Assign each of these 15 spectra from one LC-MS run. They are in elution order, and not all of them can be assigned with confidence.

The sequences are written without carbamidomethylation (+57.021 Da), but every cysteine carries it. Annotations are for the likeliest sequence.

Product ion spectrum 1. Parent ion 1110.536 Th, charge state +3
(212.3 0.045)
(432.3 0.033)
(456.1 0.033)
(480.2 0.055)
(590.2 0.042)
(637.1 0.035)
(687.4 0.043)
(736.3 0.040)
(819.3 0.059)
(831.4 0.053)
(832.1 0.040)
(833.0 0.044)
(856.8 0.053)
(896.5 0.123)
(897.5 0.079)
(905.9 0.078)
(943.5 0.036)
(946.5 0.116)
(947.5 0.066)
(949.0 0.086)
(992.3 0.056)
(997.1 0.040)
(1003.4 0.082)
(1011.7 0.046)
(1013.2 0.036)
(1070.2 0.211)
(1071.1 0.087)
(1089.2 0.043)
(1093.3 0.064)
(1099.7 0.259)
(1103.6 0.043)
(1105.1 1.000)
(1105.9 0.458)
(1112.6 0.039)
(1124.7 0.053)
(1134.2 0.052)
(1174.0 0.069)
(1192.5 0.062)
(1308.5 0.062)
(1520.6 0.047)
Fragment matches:
  819.3 y8+
  1308.5 y13+
  1520.6 y15+ +VL
  1070.2 y20++
  1105.9 y21++ +A
  480.2 b4+
  736.3 b6+ +QQ
  992.3 b8+ +QQ
  905.9 b15++
  1011.7 b17++ +VL
  590.2 b5-H2O+
  896.5 b15-H2O++
Proposed peptide: QTLHQQQQQAPQQHQVLSSSVESAGGDEQR - strong
Elemental formula: C135H217N47O52 | Calculated mass: 3328.5781 Da | Share of listed intensity explained: 32% | Observed mass: 3328.586 Da

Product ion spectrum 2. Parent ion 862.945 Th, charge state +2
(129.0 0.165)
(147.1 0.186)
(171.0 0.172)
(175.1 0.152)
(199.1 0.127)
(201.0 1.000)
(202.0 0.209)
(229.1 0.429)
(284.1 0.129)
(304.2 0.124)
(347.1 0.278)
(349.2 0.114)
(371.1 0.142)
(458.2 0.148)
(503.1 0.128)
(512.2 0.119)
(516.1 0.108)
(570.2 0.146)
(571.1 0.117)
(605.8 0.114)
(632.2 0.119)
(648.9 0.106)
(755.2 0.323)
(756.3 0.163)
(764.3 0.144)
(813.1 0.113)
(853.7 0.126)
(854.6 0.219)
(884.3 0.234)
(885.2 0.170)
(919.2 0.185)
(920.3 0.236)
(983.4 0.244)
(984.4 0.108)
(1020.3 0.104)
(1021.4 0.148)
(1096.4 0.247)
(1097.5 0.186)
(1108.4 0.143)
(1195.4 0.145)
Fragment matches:
  175.1 y1+ +R
  304.2 y2+ +E
  570.2 y4+ +HE
  755.2 y6+ +GK
  884.3 y7+ +E
  983.4 y8+ +V
  1096.4 y9+ +L
  648.9 y11++ +SI
  199.1 b2+ +VV
  516.1 b5+ +DDS
  171.0 a2+
  853.7 p-H2O++
  756.3 y6+ isotope
  885.2 y7+ isotope
  984.4 y8+ isotope
  1097.5 y9+ isotope
Proposed peptide: VVDDSILVEGKHEER - very strong
Elemental formula: C73H121N21O27 | Calculated mass: 1723.8741 Da | Share of listed intensity explained: 36% | Observed mass: 1723.875 Da

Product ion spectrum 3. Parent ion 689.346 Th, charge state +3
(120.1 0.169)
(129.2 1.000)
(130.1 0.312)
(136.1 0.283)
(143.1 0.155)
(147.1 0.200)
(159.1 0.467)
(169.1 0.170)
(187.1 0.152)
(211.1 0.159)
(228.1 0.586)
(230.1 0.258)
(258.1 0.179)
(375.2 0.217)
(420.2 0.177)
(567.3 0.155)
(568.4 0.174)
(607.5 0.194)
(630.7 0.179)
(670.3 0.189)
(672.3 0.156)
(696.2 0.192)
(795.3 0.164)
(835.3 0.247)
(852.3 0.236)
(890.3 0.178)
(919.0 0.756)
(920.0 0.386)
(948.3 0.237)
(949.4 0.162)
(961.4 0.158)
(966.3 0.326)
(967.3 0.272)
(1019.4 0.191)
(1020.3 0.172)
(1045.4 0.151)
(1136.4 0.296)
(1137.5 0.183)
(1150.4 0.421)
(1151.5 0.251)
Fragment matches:
  147.1 y1+ +K
  672.3 y5+
  1045.4 y8+ +ELM
  919.0 y15++
  230.1 b2+ +TK
  1150.4 b10+
  129.2 y1-H2O+
  567.3 b10-NH3++ or b10-H2O++
  1151.5 b10+ isotope
Proposed peptide: TKPVDLHMVELMEMQHK - strong
Elemental formula: C89H148N24O26S3 | Calculated mass: 2065.0159 Da | Share of listed intensity explained: 32% | Observed mass: 2065.016 Da

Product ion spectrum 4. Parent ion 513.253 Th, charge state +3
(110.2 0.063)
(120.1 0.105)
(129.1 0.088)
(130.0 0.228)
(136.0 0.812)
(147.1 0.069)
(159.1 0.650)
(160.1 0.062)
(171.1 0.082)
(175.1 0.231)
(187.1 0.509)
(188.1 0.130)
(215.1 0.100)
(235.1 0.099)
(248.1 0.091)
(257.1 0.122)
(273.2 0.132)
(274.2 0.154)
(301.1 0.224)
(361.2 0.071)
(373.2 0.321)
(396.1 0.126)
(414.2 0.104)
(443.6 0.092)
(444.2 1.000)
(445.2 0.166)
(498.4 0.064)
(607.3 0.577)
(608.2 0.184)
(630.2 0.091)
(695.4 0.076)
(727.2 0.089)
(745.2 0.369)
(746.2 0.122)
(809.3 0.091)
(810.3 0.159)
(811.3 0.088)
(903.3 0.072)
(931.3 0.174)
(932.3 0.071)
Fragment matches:
  175.1 y1+ +R
  274.2 y2+ +V
  373.2 y3+ +V
  187.1 y3++
  444.2 y4+ +A
  607.3 y5+ +Y
  301.1 b2+ +HY
  414.2 b3+ +L
  630.2 b5+ +TD
  745.2 b6+ +D
  931.3 b7+ +W
  257.1 y2-NH3+
  396.1 b3-H2O+
  727.2 b6-H2O+
  273.2 a2+
  136.0 immonium Y
  159.1 immonium W
  445.2 y4+ isotope
  608.2 y5+ isotope
  746.2 b6+ isotope
  932.3 b7+ isotope
Proposed peptide: HYLTDDWYAVVR - very strong
Elemental formula: C72H100N18O20 | Calculated mass: 1536.7361 Da | Share of listed intensity explained: 77% | Observed mass: 1536.737 Da

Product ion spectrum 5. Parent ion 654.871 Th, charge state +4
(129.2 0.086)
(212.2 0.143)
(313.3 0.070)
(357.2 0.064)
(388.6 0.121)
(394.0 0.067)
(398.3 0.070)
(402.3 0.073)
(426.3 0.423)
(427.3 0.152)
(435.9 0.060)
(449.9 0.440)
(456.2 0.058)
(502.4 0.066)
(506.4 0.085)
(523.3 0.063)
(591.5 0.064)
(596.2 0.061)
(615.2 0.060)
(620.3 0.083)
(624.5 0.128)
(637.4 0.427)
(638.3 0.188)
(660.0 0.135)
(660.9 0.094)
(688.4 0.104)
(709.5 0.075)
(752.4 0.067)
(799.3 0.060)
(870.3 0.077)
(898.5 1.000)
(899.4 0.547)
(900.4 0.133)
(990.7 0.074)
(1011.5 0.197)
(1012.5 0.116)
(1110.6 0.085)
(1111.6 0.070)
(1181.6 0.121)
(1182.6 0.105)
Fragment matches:
  388.6 y3+ +LKK
  502.4 y4+ +N
  688.4 y6+ +AD
  898.5 y8+ +PL
  449.9 y8++
  1011.5 y9+ +I
  1110.6 y10+ +V
  1181.6 y11+ +A
  591.5 y11++
  990.7 y19++
  313.3 b3+ +KAL
  426.3 b4+ +I
  523.3 b5+ +P
  637.4 b6+ +N
  620.3 b6-NH3+
  624.5 b12-H2O++
  660.0 b13-H2O++
  709.5 b14-H2O++
  398.3 a4+
  129.2 y1-H2O+ or y2-H2O++
  506.4 y9++ or b5-NH3+
  427.3 b4+ isotope
  638.3 b6+ isotope
  899.4 y8+ isotope
  1012.5 y9+ isotope
  1111.6 y10+ isotope
  1182.6 y11+ isotope
Proposed peptide: KALIPNPSAEEDAVAVIPLADNLKK - very strong
Elemental formula: C117H198N30O37 | Calculated mass: 2615.4534 Da | Share of listed intensity explained: 83% | Observed mass: 2615.455 Da

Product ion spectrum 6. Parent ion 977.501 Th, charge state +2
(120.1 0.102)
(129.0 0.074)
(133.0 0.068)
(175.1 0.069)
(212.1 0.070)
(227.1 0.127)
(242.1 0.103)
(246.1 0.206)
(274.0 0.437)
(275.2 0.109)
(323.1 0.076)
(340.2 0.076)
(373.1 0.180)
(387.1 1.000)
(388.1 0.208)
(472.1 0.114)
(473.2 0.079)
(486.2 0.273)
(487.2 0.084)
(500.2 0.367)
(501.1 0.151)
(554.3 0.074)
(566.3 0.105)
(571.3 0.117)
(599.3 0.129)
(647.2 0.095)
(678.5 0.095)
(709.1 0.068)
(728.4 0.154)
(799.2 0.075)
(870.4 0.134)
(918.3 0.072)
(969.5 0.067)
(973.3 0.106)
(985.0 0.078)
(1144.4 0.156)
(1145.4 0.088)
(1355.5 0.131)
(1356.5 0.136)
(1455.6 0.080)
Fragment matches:
  647.2 y6+
  918.3 y9+ +SAL
  1144.4 y11+ +PE
  1355.5 y13+ +PN
  678.5 y13++
  274.0 b2+ +CL
  387.1 b3+ +L
  500.2 b4+ +I
  599.3 b5+ +V
  129.0 y1-H2O+
  133.0 a1+
  246.1 a2+
  472.1 a4+
  571.3 a5+
  388.1 b3+ isotope
  501.1 b4+ isotope
  1145.4 y11+ isotope
  1356.5 y13+ isotope
Proposed peptide: CLLIVPNPESALNEEAGK - strong
Elemental formula: C84H140N22O29S | Calculated mass: 1952.9877 Da | Share of listed intensity explained: 61% | Observed mass: 1952.987 Da

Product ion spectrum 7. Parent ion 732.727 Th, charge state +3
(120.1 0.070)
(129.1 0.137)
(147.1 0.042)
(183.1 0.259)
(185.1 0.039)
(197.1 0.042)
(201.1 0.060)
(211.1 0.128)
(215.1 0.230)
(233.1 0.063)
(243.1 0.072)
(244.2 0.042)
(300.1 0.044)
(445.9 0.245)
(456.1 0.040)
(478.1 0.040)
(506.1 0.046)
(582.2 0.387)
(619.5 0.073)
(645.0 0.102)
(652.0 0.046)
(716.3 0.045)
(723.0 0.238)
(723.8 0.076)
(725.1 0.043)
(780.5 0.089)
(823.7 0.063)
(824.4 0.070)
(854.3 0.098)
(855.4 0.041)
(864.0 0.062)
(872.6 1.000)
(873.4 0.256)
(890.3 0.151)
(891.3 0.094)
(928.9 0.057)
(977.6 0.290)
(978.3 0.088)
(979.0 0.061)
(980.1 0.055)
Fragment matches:
  478.1 y3+ +FRR
  445.9 y7++
  723.0 y13++
  780.5 y14++ +D
  872.6 y16++ +PS
  582.2 y16+++
  928.9 y17++ +L
  977.6 y18++ +P
  243.1 b2+ +EI
  619.5 b6-H2O+
  215.1 a2+
  645.0 y11++ or b13-H2O++
  890.3 y7+ or b9-H2O+
  120.1 immonium F
Proposed peptide: EIPLPSDGVGLIDPISDFRR - strong
Elemental formula: C98H158N26O31 | Calculated mass: 2195.1586 Da | Share of listed intensity explained: 60% | Observed mass: 2195.159 Da

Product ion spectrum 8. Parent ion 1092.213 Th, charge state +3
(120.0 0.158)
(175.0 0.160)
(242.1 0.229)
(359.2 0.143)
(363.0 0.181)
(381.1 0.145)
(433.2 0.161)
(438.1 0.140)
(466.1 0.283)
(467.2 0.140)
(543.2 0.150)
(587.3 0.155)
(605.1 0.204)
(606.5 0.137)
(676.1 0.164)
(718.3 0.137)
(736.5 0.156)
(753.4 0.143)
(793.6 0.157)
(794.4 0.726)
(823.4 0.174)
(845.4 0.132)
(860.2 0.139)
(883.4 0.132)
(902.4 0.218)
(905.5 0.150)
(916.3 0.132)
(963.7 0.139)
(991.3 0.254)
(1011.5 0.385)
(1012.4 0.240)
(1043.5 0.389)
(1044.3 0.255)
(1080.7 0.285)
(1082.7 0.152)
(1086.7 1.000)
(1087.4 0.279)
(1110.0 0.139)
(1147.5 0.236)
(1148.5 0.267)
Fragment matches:
  175.0 y1+ +R
  433.2 y4+ +GSN
  676.1 y7+ +ATA
  823.4 y8+ +F
  1147.5 y11+ +PQV
  845.4 y16++
  902.4 y17++ +L
  1011.5 y29+++
  381.1 b3+ +ENH
  438.1 b4+ +G
  883.4 b8+
  793.6 b15++
  359.2 y3-NH3+
  587.3 y6-H2O+
  905.5 y9-NH3+
  1043.5 y30-H2O+++
  363.0 b3-H2O+
  718.3 b7-H2O+
  605.1 y6+ or b6-H2O+
  120.0 immonium F
Proposed peptide: ENHGANIFGVAFNTLLGKDEPQVFATAGSNR - strong
Elemental formula: C144H220N42O46 | Calculated mass: 3273.6167 Da | Share of listed intensity explained: 42% | Observed mass: 3273.617 Da

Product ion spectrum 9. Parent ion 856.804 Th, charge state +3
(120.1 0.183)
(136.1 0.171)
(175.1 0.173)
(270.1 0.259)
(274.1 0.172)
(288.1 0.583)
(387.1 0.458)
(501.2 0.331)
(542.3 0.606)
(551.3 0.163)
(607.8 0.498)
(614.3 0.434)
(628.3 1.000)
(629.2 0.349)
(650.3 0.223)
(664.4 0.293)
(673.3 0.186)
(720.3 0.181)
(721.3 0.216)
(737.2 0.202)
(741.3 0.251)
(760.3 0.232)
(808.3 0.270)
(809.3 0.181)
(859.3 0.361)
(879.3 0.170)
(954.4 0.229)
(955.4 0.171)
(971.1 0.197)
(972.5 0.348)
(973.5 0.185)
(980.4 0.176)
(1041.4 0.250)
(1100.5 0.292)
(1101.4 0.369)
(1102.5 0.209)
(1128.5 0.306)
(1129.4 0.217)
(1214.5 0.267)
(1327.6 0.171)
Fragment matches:
  175.1 y1+ +R
  288.1 y2+ +L
  628.3 y6+
  741.3 y7+ +L
  954.4 y9+ +VN
  1041.4 y10+ +S
  1128.5 y11+ +S
  673.3 b6+
  1101.4 b10+
  551.3 b10++
  1214.5 b11+ +L
  607.8 b11++
  1327.6 b12+ +L
  664.4 b12++
  721.3 b13++ +L
  808.3 b15++ +SS
  971.1 b18++ +VNL
  270.1 y2-H2O+
  629.2 y6+ isotope
  955.4 y9+ isotope
  1102.5 b10+ isotope
  1129.4 y11+ isotope
Proposed peptide: VDTNSRLDSILLLSSVNLPGGELR - strong
Elemental formula: C110H190N32O38 | Calculated mass: 2567.3919 Da | Share of listed intensity explained: 57% | Observed mass: 2567.390 Da

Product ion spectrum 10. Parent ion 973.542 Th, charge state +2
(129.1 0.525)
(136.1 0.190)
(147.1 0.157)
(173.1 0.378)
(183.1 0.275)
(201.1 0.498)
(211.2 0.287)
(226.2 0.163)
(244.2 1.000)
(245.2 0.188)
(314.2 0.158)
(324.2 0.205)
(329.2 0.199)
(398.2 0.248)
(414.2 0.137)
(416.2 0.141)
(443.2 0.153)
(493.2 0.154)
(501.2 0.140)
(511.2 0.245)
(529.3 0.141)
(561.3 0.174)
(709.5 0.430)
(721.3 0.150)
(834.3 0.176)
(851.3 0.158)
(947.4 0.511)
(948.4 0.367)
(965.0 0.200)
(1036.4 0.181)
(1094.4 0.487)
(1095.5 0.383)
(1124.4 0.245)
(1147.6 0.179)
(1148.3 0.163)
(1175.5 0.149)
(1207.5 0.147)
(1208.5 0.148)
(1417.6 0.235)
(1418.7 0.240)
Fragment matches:
  147.1 y1+ +K
  244.2 y2+ +P
  414.2 y4+ +GI
  561.3 y5+ +F
  947.4 y10+
  1094.4 y11+ +F
  1207.5 y12+ +L
  1417.6 y14+ +PL
  709.5 y14++
  201.1 b2+ +SI
  314.2 b3+ +I
  529.3 b6+ +GGT
  129.1 y1-H2O+
  226.2 y2-H2O+
  183.1 b2-H2O+
  511.2 b6-H2O+
  721.3 b8-H2O+
  834.3 b9-H2O+
  173.1 a2+
  501.2 a6+
  948.4 y10+ isotope
  1095.5 y11+ isotope
  1418.7 y14+ isotope
Proposed peptide: SIIGGTPLLFGGSNAFGIPK - very strong
Elemental formula: C91H144N22O25 | Calculated mass: 1945.0673 Da | Share of listed intensity explained: 69% | Observed mass: 1945.069 Da

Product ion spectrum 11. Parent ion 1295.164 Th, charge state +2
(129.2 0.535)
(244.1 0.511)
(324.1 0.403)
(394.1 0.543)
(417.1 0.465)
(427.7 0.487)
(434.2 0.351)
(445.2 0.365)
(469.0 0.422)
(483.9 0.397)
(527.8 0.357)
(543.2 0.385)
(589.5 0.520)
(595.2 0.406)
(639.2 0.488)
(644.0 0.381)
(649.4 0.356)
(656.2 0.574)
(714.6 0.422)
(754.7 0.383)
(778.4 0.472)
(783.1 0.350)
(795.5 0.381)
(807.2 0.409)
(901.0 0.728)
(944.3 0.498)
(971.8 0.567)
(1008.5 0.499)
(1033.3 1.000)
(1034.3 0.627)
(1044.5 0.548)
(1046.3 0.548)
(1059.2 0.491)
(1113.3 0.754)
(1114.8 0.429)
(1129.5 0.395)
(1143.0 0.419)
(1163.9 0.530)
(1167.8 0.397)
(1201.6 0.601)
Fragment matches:
  434.2 y4+
  1114.8 y11+
  649.4 b8+
Proposed peptide: ASTGSSSAMVAVAAAAAAAPSAILQDATK - weak; or LSSNLGGPGSSRTPPTGRSFSGLNSR - very weak
Observed mass: 2588.313 Da

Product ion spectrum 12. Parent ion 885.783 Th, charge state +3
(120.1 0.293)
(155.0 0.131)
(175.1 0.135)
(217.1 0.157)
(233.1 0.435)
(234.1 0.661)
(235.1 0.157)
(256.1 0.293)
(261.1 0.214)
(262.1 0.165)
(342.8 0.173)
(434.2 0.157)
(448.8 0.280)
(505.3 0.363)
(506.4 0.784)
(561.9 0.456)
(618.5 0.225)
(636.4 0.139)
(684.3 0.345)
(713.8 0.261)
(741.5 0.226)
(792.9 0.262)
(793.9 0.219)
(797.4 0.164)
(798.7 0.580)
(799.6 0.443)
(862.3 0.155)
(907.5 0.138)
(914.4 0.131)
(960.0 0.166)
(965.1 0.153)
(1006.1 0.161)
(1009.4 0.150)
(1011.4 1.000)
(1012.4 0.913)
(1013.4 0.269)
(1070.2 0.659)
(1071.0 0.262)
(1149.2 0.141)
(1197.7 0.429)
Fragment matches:
  175.1 y1+ +R
  434.2 y3+ +MQ
  684.3 y5+ +HL
  342.8 y5++
  797.4 y6+ +I
  907.5 y16++
  965.1 y17++ +D
  1070.2 y19++ +PL
  713.8 y19+++
  1149.2 y21++ +GT
  1197.7 y22++ +P
  798.7 y22+++
  234.1 a2+
  120.1 immonium F
Proposed peptide: NFPGTPLDNIFTAAGNDLIHLMQR - strong
Elemental formula: C118H183N33O35S | Calculated mass: 2654.3275 Da | Share of listed intensity explained: 34% | Observed mass: 2654.327 Da

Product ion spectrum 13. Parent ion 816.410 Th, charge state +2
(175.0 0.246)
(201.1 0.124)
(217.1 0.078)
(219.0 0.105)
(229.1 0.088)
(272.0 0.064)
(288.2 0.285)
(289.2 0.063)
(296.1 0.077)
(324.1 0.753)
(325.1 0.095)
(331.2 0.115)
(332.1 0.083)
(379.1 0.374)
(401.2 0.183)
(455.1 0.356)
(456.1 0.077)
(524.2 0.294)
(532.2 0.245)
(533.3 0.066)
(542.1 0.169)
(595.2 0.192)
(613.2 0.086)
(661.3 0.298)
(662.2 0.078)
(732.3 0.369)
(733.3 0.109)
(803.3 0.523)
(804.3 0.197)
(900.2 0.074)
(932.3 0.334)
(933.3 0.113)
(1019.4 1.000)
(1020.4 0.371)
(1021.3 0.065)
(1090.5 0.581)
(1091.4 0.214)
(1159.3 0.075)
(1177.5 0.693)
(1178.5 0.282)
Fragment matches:
  175.0 y1+ +R
  288.2 y2+ +L
  401.2 y3+ +I
  532.2 y4+ +M
  661.3 y5+ +E
  732.3 y6+ +A
  803.3 y7+ +A
  932.3 y8+ +E
  1019.4 y9+ +S
  1090.5 y10+ +A
  1177.5 y11+ +S
  324.1 b3+ +[Gln->pyro-Glu]-QVL
  455.1 b4+ +M
  542.1 b5+ +S
  613.2 b6+ +A
  900.2 b9+ +SEA
  1159.3 y11-H2O+
  524.2 b5-H2O+
  595.2 b6-H2O+
  296.1 a3+
  456.1 b4+ isotope
  533.3 y4+ isotope
  662.2 y5+ isotope
  733.3 y6+ isotope
  804.3 y7+ isotope
  933.3 y8+ isotope
  1020.4 y9+ isotope
  1091.4 y10+ isotope
  1178.5 y11+ isotope
Proposed peptide: [Gln->pyro-Glu]-QVLMSASEAAEMILR - very strong
Elemental formula: C69H118N18O23S2 | Calculated mass: 1630.8059 Da | Share of listed intensity explained: 87% | Observed mass: 1630.805 Da

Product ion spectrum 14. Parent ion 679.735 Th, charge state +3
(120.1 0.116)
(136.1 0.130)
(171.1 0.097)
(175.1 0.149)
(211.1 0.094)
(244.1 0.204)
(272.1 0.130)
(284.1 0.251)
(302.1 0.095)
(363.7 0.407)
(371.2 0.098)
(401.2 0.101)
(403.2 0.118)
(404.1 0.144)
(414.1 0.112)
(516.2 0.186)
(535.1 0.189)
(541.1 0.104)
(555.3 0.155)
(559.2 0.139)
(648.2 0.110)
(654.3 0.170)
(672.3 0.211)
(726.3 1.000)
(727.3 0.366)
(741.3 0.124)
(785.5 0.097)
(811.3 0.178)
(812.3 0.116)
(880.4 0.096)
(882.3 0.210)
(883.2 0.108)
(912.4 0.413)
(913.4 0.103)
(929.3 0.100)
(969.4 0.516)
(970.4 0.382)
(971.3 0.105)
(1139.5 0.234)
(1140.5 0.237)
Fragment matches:
  175.1 y1+ +R
  403.2 y3+ +LD
  516.2 y4+ +L
  726.3 y6+ +PI
  363.7 y6++
  912.4 y8+ +GE
  969.4 y9+ +G
  1139.5 y11+ +GL
  302.1 b3+ +STI
  401.2 b4+ +V
  559.2 b6+ +SA
  672.3 b7+ +I
  785.5 b8+ +I
  535.1 b11++ +LGL
  272.1 y2-H2O+
  284.1 b3-H2O+
  654.3 b7-H2O+
  880.4 b9-H2O+
  727.3 y6+ isotope
  913.4 y8+ isotope
  970.4 y9+ isotope
Proposed peptide: STIVSAIILGLGGEPILLDR - very strong
Elemental formula: C92H161N23O28 | Calculated mass: 2036.1881 Da | Share of listed intensity explained: 68% | Observed mass: 2036.183 Da

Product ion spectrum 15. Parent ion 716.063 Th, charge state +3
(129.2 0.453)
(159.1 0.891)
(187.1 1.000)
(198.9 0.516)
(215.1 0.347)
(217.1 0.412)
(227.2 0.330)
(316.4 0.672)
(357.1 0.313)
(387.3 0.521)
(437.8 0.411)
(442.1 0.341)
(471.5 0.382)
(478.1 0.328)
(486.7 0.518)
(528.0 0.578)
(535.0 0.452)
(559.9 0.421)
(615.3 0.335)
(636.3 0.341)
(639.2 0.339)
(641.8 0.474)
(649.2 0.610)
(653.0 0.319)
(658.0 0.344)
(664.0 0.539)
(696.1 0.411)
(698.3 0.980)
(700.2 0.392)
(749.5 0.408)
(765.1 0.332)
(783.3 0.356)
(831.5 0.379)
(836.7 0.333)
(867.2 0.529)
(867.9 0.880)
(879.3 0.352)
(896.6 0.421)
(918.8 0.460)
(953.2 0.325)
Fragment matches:
  783.3 y7+
  528.0 y10++ +AEA
  867.9 y17++
  187.1 b2+ +SV
  159.1 a2+
Proposed peptide: SVLIAFDTSTGAEAVLQAKPK - strong
Elemental formula: C96H160N24O31 | Calculated mass: 2145.1681 Da | Share of listed intensity explained: 20% | Observed mass: 2145.167 Da

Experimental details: Species in the dataset: Drosophila melanogaster and Homo sapiens. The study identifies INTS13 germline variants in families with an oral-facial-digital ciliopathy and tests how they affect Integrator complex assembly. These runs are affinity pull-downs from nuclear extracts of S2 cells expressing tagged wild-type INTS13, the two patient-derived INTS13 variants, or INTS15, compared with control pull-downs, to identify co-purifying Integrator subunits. The sample: strain: S2. enzyme=trypsin. Data were collected on Orbitrap Fusion. The fragment scans are low resolution (about ±0.5 m/z).